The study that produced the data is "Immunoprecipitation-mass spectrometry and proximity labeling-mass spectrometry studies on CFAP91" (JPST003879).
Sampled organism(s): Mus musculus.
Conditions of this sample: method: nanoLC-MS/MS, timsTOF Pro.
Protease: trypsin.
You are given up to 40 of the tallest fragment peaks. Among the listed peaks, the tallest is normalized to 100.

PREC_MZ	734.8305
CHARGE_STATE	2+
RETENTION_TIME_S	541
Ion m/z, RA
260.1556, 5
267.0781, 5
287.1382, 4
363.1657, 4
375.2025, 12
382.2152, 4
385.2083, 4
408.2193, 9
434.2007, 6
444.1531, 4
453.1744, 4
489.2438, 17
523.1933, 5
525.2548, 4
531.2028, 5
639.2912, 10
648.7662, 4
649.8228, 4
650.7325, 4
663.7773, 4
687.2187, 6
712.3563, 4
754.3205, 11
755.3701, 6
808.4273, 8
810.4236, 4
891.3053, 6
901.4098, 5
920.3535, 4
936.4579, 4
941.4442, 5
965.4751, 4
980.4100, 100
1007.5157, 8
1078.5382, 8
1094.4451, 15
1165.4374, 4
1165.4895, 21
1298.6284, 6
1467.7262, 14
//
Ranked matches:
#1 (cam)-VFANPEDC(cam)AGFGK, probability 70%
Precursor neutral mass: 1467.646 Da
Peaks accounted for:
b3 375.2025
y4 408.2193
b4 489.2438
y6 639.2912
y7 754.3205
y9 980.4100
y10 1094.4451
y11 1165.4895